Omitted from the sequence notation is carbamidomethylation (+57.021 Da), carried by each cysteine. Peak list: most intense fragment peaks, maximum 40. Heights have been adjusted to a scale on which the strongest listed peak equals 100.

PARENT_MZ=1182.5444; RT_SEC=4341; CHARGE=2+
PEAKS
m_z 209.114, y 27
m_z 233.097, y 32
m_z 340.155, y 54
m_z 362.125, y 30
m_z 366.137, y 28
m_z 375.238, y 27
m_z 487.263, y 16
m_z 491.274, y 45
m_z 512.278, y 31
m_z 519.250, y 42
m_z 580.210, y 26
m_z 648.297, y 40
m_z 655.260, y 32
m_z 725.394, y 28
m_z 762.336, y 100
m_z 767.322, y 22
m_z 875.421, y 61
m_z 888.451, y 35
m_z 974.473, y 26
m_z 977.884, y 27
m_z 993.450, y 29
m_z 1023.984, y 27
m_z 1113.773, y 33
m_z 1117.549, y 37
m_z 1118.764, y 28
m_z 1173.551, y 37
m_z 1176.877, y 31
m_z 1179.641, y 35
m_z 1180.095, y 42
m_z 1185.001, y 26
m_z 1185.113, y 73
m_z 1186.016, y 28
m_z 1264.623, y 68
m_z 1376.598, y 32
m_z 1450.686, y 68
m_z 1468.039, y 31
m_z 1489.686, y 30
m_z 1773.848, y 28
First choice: QIDEEGIEDAFELLNETNER (90%)
Mods: none | Calculated mass: 2363.0765 Da | Error: -0.9 ppm | Bonds covered: 8 of 19 | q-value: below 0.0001 | Order taken from the database: Q1-E8, D9-A10, T17-R20
Explained peaks: 519.25 y4; 648.30 y5; 762.34 y6; 875.42 y7; 1117.55 y9; 1264.62 y10; 1450.69 y12; 1376.60 b12; 1489.69 b13; 340.16 b3-NH3; 655.26 b6-NH3; 1173.55 parent-H2O++

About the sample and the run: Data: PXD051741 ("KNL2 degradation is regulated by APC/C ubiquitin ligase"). The sample was obtained from Arabidopsis thaliana. The sample: extract: IgG bead affinity purification, in-gel tryptic digest. The protein sample was treated with trypsin for digestion. Measurements were performed with maXis as the instrument.